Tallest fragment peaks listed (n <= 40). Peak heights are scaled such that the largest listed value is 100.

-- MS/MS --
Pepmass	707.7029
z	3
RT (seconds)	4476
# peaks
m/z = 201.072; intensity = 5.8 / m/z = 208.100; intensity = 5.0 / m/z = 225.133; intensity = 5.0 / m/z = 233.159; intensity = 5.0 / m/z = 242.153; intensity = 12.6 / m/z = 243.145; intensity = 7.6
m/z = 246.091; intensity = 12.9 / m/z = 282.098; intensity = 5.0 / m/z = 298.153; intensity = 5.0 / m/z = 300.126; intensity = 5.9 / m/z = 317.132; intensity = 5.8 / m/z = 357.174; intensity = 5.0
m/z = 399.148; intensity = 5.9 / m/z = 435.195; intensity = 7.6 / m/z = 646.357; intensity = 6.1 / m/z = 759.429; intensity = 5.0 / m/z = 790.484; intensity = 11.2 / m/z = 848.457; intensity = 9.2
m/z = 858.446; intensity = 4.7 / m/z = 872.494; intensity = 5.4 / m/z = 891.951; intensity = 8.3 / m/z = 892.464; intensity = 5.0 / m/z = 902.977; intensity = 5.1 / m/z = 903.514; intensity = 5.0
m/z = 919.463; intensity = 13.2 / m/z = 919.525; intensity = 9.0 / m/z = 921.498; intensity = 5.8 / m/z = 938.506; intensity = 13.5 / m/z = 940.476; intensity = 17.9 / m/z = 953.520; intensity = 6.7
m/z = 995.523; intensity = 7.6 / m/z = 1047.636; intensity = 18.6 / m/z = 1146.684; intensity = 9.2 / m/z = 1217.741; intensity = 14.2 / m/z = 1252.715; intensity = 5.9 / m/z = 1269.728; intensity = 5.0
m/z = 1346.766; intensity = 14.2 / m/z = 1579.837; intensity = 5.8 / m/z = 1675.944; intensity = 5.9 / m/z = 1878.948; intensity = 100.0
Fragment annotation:
b2 246.091
b3 317.132
y6 790.484
y15^2+ 902.977
y7 919.525
y16^2+ 938.506
y17^2+ 995.523
y8 1047.636
y9 1146.684
y10 1217.741
y11 1346.766
y14 1675.944
Ranked matches:
1. MNAESEIEAVKEELIFLR	0.99
Chemical formula: C93H153N23O31S
Monoisotopic mass: 2120.0824 Da
Explained intensity: 31%
Bonds covered: 10 of 17
Order not shown by the fragments: S5-I7, E13-R18

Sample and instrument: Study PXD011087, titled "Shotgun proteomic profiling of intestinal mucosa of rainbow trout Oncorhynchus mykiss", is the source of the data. Source species: Oncorhynchus mykiss. The sample: material: posterior intestinal mucosa; treatment: Yersinia ruckeri biotype 2 (A7959-11) bath exposure; time: 3 days post exposure; extract: FASP tryptic digest. Proteolysis: trypsin. The measurements were made on TripleTOF 5600.